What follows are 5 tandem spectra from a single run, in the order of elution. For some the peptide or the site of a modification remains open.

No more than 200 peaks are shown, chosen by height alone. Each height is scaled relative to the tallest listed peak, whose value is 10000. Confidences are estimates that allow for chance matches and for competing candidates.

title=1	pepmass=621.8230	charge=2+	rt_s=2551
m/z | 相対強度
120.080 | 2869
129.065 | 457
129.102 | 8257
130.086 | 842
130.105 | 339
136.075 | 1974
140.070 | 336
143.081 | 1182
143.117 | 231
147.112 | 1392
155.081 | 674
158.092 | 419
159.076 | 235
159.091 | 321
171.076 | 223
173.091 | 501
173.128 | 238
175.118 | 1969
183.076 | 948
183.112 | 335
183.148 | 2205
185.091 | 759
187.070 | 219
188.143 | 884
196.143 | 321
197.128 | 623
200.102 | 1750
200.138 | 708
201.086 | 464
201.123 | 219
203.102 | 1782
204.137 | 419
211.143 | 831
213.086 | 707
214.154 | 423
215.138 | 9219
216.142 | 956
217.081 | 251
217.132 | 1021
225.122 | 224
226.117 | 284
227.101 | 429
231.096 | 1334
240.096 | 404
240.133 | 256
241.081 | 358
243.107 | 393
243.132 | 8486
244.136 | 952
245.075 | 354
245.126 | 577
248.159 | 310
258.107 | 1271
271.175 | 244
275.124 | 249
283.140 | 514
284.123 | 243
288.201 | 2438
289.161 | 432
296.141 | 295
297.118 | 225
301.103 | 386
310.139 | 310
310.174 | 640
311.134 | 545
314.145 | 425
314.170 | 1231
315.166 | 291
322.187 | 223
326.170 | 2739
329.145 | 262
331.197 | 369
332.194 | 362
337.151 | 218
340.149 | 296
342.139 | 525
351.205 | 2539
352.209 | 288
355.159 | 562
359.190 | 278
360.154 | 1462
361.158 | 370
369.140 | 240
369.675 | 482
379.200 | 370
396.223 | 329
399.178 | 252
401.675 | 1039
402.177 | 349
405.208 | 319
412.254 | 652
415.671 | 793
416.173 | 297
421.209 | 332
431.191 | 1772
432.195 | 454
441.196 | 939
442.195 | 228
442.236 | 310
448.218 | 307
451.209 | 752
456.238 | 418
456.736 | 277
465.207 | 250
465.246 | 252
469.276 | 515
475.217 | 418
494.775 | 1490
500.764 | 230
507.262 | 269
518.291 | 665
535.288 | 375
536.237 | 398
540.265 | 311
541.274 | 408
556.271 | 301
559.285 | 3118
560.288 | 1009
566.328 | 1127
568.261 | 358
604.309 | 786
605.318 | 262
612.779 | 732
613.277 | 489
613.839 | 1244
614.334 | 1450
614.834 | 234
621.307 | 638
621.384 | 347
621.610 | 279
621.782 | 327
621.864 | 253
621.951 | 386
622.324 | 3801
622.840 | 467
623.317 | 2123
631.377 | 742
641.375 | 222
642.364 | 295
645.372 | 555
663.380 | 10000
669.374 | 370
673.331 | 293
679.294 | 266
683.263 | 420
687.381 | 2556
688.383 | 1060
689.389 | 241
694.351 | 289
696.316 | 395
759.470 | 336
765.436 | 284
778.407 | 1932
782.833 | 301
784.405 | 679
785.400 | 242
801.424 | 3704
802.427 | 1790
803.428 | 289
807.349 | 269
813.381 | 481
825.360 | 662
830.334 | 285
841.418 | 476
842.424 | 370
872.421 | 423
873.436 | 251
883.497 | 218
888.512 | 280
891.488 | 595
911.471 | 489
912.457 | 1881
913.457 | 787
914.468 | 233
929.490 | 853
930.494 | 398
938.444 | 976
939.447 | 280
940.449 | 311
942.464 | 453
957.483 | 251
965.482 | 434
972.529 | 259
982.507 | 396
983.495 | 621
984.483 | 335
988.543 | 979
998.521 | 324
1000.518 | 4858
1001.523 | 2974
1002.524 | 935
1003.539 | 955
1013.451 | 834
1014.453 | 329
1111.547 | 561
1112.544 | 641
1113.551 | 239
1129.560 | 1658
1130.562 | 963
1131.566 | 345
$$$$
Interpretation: IEAQNKPFD[-18.0106]AK
Probability: 85%
Calculated monoisotopic mass: 1241.6404 Da
What each peak is: 147.112 y1+ | 315.166 y3+ | 559.285 y5+ | 687.381 y6+ | 801.424 y7+ | 929.490 y8+ | 465.246 y8++ | 1000.518 y9+ | 500.764 y9++ | 1129.560 y10+ | 243.132 b2+ | 314.170 b3+ | 556.271 b5+ | 129.102 y1-H2O+ | 130.086 y1-NH3+ | 200.138 y2-H2O+ | 201.123 y2-NH3+ | 541.274 y5-H2O+ | 669.374 y6-H2O+ | 912.457 y8-NH3+ | 982.507 y9-H2O+ | 983.495 y9-NH3+ | 1111.547 y10-H2O+ | 1112.544 y10-NH3+ | 225.122 b2-H2O+ | 456.238 b8-NH3++ | 540.265 b10-NH3++ | 215.138 a2+ | 311.134 int EAQ-H2O | 314.145 int AQN | 329.145 int EAQ | 120.080 imm. F | 130.105 y1-H2O+ iso1 | 216.142 a2+ iso1 | 244.136 b2+ iso1 | 456.736 b8-NH3++ iso1 | 560.288 y5+ iso1 | 688.383 y6+ iso1 | 689.389 y6+ iso2 | 802.427 y7+ iso1 | 803.428 y7+ iso2 | 913.457 y8-NH3+ iso1 | 914.468 y8-NH3+ iso2 | 930.494 y8+ iso1 | 1001.523 y9+ iso1 | 1002.524 y9+ iso2 | 1113.551 y10-NH3+ iso1 | 1130.562 y10+ iso1 | 1131.566 y10+ iso2

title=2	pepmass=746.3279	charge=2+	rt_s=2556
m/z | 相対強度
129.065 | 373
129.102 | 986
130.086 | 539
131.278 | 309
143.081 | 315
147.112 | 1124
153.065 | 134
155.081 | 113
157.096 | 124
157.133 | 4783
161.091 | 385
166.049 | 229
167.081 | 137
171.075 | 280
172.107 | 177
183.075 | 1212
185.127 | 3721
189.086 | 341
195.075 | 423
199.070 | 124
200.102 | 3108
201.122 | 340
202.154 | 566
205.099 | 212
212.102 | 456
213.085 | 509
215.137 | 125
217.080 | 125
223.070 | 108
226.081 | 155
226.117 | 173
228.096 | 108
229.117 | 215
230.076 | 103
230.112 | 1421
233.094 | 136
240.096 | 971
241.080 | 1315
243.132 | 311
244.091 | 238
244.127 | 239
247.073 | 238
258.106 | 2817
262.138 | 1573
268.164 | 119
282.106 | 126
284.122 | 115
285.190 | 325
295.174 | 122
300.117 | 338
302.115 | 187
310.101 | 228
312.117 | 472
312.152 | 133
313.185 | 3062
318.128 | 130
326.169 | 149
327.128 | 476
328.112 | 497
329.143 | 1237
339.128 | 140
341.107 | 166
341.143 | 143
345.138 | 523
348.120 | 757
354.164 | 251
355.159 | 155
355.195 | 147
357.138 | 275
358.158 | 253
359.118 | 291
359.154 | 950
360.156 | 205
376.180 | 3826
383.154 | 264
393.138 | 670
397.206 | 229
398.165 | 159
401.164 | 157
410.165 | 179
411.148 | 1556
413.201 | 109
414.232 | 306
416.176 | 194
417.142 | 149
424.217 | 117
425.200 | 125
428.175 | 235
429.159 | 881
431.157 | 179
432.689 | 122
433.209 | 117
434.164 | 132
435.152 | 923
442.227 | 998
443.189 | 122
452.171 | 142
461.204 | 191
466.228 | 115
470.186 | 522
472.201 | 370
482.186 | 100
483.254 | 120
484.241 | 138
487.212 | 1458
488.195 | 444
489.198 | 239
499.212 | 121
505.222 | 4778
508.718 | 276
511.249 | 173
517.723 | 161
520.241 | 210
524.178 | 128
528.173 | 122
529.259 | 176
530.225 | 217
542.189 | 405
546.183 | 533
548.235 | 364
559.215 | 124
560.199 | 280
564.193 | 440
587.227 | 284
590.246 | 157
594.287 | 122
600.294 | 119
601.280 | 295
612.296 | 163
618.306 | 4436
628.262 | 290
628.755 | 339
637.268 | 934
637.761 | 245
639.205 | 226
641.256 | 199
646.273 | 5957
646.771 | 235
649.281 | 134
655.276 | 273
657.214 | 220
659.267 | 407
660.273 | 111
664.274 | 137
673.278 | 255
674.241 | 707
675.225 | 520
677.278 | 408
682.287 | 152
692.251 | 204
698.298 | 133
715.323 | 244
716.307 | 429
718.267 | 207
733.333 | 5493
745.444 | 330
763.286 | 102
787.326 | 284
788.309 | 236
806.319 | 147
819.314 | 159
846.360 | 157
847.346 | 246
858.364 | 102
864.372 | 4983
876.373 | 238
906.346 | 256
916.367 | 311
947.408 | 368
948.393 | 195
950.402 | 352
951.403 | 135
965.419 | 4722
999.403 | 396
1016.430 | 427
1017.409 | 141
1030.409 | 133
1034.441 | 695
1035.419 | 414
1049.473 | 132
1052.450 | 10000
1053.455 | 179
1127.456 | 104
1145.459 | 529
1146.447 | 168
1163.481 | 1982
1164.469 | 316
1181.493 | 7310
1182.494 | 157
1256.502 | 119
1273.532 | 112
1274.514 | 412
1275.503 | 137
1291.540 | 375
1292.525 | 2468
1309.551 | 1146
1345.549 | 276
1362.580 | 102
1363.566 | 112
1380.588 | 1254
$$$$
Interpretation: LAQEST[-18.0106]M[+15.9949]DIENDK
Probability: 50%
Alternatives: LAQES[-18.0106]TM[+15.9949]DIENDK (35%)
What each peak is for the first candidate: 147.112 y1+ | 262.138 y2+ | 376.180 y3+ | 505.222 y4+ | 618.306 y5+ | 733.333 y6+ | 590.246 y10++ | 185.127 b2+ | 313.185 b3+ | 442.227 b4+ | 529.259 b5+ | 612.296 b6+ | 1345.549 b12+ | 129.102 y1-H2O+ | 130.086 y1-NH3+ | 244.127 y2-H2O+ | 359.154 y3-NH3+ | 487.212 y4-H2O+ | 488.195 y4-NH3+ | 600.294 y5-H2O+ | 601.280 y5-NH3+ | 715.323 y6-H2O+ | 716.307 y6-NH3+ | 295.174 b3-H2O+ | 424.217 b4-H2O+ | 425.200 b4-NH3+ | 511.249 b5-H2O+ | 594.287 b6-H2O+ | 157.133 a2+ | 285.190 a3+ | 414.232 a4+ | 282.106 int EST[-18.0106]-H2O | 300.117 int EST[-18.0106] | 327.128 int QES-H2O | 329.143 int AQE | 341.107 int END-H2O | 345.138 int QES | 358.158 int DIE | 359.118 int END | 416.176 int AQES | 428.175 int QEST[-18.0106] | 472.201 int DIEN | 360.156 y3-NH3+ iso1 | 489.198 y4-NH3+ iso1

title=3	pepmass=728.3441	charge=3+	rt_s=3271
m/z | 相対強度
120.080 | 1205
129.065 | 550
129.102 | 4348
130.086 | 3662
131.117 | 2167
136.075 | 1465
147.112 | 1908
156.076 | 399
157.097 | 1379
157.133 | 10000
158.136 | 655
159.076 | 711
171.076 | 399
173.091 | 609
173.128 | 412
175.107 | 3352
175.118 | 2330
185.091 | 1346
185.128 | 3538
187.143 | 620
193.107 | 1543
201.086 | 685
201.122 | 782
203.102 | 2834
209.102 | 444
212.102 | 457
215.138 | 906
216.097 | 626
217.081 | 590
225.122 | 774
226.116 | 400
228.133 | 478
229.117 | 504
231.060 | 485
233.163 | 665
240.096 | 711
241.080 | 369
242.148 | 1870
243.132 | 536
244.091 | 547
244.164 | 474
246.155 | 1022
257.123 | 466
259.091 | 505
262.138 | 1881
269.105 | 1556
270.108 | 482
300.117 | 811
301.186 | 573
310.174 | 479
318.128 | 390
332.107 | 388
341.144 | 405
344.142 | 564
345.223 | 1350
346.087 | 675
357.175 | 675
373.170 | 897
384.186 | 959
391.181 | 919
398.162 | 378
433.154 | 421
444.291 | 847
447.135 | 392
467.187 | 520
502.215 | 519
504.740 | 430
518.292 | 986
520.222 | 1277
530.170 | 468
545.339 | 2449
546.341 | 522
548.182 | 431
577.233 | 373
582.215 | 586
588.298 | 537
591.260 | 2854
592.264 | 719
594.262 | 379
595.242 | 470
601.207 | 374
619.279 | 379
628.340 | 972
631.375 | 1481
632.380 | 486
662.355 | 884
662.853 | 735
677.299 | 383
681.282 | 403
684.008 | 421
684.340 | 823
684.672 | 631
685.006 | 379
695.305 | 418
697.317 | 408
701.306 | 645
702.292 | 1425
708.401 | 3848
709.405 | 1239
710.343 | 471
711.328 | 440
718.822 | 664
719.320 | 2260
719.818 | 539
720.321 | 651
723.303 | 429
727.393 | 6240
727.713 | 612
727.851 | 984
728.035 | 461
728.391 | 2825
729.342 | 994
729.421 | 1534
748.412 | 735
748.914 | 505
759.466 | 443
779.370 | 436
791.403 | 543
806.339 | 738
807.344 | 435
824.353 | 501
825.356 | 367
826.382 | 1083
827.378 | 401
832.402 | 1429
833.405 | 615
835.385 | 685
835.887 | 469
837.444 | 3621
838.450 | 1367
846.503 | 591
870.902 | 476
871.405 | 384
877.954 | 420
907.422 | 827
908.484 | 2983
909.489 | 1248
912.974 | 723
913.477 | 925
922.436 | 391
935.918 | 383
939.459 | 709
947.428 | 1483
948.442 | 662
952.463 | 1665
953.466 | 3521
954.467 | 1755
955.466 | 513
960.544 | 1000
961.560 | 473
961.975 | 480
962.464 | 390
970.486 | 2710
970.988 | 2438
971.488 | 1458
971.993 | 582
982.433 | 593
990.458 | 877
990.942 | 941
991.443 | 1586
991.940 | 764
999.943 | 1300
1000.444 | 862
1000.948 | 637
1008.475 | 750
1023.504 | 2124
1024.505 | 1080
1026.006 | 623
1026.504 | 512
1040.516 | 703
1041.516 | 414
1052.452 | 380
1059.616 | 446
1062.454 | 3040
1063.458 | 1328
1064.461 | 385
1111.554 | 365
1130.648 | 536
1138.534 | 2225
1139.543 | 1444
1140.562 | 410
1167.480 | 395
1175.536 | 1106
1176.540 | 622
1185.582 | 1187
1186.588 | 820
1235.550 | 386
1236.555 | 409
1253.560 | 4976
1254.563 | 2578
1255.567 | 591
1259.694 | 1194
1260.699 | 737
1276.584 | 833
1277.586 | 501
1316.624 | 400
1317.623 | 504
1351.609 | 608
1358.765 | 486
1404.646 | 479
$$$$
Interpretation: ALQ[+0.9840]EAHQQTLDDLQAEEDK
Probability: 75%
Alternatives: ALQEAHQ[+0.9840]QTLDDLQAEEDK (10%)
What each peak is for the first candidate: 147.112 y1+ | 262.138 y2+ | 391.181 y3+ | 520.222 y4+ | 591.260 y5+ | 719.320 y6+ | 832.402 y7+ | 947.428 y8+ | 1062.454 y9+ | 1175.536 y10+ | 1276.584 y11+ | 1404.646 y12+ | 835.385 y14++ | 870.902 y15++ | 999.943 y17++ | 185.128 b2+ | 779.370 b7+ | 907.422 b8+ | 1008.475 b9+ | 504.740 b9++ | 1351.609 b12+ | 129.102 y1-H2O+ | 130.086 y1-NH3+ | 373.170 y3-H2O+ | 502.215 y4-H2O+ | 701.306 y6-H2O+ | 702.292 y6-NH3+ | 826.382 y14-H2O++ | 990.942 y17-H2O++ | 990.458 b9-H2O+ | 991.443 b9-NH3+ | 157.133 a2+ | 344.142 int LDD | 357.175 int DLQ | 467.187 int Q[+0.9840]EAH | 158.136 a2+ iso1 | 592.264 y5+ iso1 | 720.321 y6+ iso1 | 833.405 y7+ iso1 | 835.887 y14++ iso1 | 871.405 y15++ iso1 | 1000.444 y17++ iso1 | 1000.948 y17++ iso2 | 1063.458 y9+ iso1 | 1064.461 y9+ iso2 | 1176.540 y10+ iso1 | 1277.586 y11+ iso1

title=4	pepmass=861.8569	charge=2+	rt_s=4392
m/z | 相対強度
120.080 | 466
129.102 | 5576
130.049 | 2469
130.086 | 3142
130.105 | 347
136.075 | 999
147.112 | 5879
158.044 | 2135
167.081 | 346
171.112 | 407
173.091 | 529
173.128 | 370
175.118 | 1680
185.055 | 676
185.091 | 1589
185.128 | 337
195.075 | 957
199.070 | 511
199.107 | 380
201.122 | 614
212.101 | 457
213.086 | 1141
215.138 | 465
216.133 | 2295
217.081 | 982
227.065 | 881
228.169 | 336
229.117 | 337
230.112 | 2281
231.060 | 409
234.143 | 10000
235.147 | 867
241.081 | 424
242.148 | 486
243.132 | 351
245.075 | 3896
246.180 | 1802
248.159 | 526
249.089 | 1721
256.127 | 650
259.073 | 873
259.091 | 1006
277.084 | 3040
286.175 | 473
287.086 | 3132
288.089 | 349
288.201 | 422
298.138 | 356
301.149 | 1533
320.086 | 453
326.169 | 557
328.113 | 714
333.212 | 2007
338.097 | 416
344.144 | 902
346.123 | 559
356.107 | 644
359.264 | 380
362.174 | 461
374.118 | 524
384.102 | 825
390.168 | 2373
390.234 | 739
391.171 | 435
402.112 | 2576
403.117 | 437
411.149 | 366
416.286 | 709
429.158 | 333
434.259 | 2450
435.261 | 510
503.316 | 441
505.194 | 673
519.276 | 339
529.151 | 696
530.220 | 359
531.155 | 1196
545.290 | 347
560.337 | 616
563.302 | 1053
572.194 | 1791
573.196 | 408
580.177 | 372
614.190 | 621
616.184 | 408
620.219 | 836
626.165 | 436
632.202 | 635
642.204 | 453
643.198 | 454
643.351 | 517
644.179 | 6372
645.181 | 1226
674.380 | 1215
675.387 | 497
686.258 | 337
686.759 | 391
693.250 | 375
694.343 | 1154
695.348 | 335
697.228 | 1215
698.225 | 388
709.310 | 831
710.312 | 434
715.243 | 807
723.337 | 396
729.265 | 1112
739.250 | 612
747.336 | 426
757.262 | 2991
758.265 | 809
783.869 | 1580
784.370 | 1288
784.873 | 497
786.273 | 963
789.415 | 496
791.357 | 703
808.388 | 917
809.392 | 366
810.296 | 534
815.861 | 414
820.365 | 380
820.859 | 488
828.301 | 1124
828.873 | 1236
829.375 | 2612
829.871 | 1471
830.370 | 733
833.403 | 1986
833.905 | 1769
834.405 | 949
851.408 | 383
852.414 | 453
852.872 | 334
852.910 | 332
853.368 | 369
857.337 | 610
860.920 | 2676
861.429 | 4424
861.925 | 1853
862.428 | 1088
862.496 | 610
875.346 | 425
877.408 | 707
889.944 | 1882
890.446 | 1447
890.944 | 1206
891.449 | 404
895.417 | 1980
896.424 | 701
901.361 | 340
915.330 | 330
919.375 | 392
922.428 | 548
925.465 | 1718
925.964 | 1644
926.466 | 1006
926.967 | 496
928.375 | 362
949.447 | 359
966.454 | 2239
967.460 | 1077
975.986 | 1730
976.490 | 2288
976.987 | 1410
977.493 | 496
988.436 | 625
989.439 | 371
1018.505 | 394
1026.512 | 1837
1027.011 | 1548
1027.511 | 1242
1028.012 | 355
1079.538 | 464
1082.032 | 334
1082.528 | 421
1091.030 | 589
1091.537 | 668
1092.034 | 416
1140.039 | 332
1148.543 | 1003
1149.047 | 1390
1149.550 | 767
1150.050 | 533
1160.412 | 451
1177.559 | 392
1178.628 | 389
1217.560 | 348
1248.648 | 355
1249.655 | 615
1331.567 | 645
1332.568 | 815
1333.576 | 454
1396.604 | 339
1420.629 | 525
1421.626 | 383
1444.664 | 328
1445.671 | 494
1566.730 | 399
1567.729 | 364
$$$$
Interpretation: M[+15.9949]EIDDLASNMETVSK plus an aluminium ion in place of three protons (+23.958 Da), site not determined
Probability: 90%
What each peak is: 147.112 y1+ | 234.143 y2+ | 333.212 y3+ | 434.259 y4+ | 563.302 y5+ | 694.343 y6+ | 808.388 y7+ | 895.417 y8+ | 966.454 y9+ | 1079.538 y10+ | 277.084 b2+ | 390.168 b3+ | 529.151 b4+ | 644.179 b5+ | 757.262 b6+ | 828.301 b7+ | 915.330 b8+ | 1160.412 b10+ | 129.102 y1-H2O+ | 130.086 y1-NH3+ | 216.133 y2-H2O+ | 545.290 y5-H2O+ | 791.357 y7-NH3+ | 877.408 y8-H2O+ | 213.086 b2-CH4SO+ | 259.073 b2-H2O+ | 326.169 b3-CH4SO+ | 580.177 b5-CH4SO+ | 626.165 b5-H2O+ | 739.250 b6-H2O+ | 810.296 b7-H2O+ | 249.089 a2+ | 362.174 a3+ | 616.184 a5+ | 729.265 a6+ | 130.105 y1-H2O+ iso1 | 235.147 y2+ iso1 | 391.171 b3+ iso1 | 435.261 y4+ iso1 | 645.181 b5+ iso1 | 695.348 y6+ iso1 | 758.265 b6+ iso1 | 809.392 y7+ iso1 | 896.424 y8+ iso1 | 967.460 y9+ iso1

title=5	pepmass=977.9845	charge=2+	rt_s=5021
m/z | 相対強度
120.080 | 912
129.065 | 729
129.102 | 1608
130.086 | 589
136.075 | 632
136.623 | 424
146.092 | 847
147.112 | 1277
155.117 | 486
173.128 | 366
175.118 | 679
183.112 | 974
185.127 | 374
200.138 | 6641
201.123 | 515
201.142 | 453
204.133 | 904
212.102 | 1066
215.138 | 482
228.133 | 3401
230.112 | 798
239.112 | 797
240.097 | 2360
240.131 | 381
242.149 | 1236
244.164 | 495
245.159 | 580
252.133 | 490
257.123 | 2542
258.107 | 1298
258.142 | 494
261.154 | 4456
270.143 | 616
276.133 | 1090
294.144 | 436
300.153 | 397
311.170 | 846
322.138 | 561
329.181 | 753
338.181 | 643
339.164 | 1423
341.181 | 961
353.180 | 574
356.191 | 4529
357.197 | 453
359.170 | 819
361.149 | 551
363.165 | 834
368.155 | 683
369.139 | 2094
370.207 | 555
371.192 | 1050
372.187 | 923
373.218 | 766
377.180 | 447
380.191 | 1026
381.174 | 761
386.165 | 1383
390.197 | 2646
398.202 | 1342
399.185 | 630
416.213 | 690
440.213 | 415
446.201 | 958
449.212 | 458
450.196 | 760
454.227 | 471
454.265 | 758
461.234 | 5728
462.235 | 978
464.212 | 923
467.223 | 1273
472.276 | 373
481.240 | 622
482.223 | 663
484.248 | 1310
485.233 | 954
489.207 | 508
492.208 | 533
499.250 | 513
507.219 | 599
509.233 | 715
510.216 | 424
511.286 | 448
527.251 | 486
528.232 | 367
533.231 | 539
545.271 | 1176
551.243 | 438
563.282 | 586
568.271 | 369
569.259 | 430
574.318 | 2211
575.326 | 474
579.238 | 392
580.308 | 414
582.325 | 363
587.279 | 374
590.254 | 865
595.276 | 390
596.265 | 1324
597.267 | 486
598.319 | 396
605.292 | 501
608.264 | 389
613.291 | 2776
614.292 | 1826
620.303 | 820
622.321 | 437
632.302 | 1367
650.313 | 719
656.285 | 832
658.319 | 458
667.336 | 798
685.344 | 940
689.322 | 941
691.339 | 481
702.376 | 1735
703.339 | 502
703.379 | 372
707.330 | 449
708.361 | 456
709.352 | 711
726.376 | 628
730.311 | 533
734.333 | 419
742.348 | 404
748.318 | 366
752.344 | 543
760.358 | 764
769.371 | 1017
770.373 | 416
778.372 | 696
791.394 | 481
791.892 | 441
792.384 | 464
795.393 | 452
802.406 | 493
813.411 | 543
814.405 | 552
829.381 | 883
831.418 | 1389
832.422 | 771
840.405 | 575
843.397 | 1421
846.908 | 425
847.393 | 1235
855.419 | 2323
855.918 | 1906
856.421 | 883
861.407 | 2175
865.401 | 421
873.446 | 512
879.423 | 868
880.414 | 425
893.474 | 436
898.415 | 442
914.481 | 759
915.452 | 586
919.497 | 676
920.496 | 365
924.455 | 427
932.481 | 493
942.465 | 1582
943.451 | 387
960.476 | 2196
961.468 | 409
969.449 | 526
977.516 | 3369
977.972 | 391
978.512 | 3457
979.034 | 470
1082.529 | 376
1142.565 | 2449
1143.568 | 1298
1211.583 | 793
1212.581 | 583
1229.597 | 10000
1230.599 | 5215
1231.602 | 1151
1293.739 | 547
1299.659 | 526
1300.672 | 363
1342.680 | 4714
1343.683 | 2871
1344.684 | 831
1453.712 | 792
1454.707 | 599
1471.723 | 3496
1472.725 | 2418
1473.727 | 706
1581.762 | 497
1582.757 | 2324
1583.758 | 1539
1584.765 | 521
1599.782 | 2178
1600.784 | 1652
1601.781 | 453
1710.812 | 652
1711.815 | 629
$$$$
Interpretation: NLQQEISD[-18.0106]LTEQIAEGGK
Probability: 55%
Alternatives: NLQQEISDLT[-18.0106]EQIAEGGK (30%)
What each peak is for the first candidate: 147.112 y1+ | 204.133 y2+ | 261.154 y3+ | 390.197 y4+ | 461.234 y5+ | 574.318 y6+ | 702.376 y7+ | 831.418 y8+ | 1142.565 y11+ | 1229.597 y12+ | 1342.680 y13+ | 1471.723 y14+ | 1599.782 y15+ | 228.133 b2+ | 356.191 b3+ | 484.248 b4+ | 613.291 b5+ | 726.376 b6+ | 813.411 b7+ | 129.102 y1-H2O+ | 130.086 y1-NH3+ | 372.187 y4-H2O+ | 685.344 y7-NH3+ | 1211.583 y12-H2O+ | 1453.712 y14-H2O+ | 1581.762 y15-H2O+ | 1582.757 y15-NH3+ | 791.394 y15-H2O++ | 1710.812 y16-NH3+ | 855.419 y16-H2O++ | 338.181 b3-H2O+ | 339.164 b3-NH3+ | 467.223 b4-NH3+ | 595.276 b5-H2O+ | 596.265 b5-NH3+ | 708.361 b6-H2O+ | 709.352 b6-NH3+ | 795.393 b7-H2O+ | 200.138 a2+ | 173.128 int IS-CO | 183.112 int IS-H2O | 185.127 int IA | 201.123 int IS | 215.138 int LT | 230.112 int QE-CO | 240.097 int QE-H2O | 242.149 int LQ | 257.123 int QQ | 258.107 int QE | 353.180 int QEI-H2O | 368.155 int QQE-H2O | 370.207 int LQQ | 371.192 int QEI | 386.165 int QQE | 399.185 int SD[-18.0106]LT | 499.250 int LQQE | 201.142 a2+ iso1 | 357.197 b3+ iso1 | 462.235 y5+ iso1 | 575.326 y6+ iso1 | 597.267 b5-NH3+ iso1 | 614.292 b5+ iso1 | 703.379 y7+ iso1 | 791.892 y15-H2O++ iso1 | 832.422 y8+ iso1 | 855.918 y16-H2O++ iso1 | 856.421 y16-H2O++ iso2 | 1143.568 y11+ iso1 | 1212.581 y12-H2O+ iso1 | 1230.599 y12+ iso1 | 1231.602 y12+ iso2 | 1343.683 y13+ iso1 | 1344.684 y13+ iso2 | 1454.707 y14-H2O+ iso1 | 1472.725 y14+ iso1 | 1473.727 y14+ iso2 | 1583.758 y15-NH3+ iso1 | 1584.765 y15-NH3+ iso2 | 1600.784 y15+ iso1 | 1601.781 y15+ iso2 | 1711.815 y16-NH3+ iso1

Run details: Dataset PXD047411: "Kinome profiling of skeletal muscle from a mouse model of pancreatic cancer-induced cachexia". In terms of species, the sample is from Mus musculus. The study examines how pancreatic cancer-induced cachexia changes the active kinome of skeletal muscle. Mice received orthotopic pancreatic cancer cells or a sham surgery. Quadriceps muscle was collected when tumour-bearing mice showed cachexia and was profiled by kinase inhibitor bead enrichment and LC-MS/MS. Conditions of this sample: strain: C57BL/6J; material: quadriceps muscle; extract: multiplexed kinase inhibitor bead enrichment. Proteins were proteolysed with trypsin. The mass spectrometer used was Q Exactive HF, with HCD as the fragmentation method.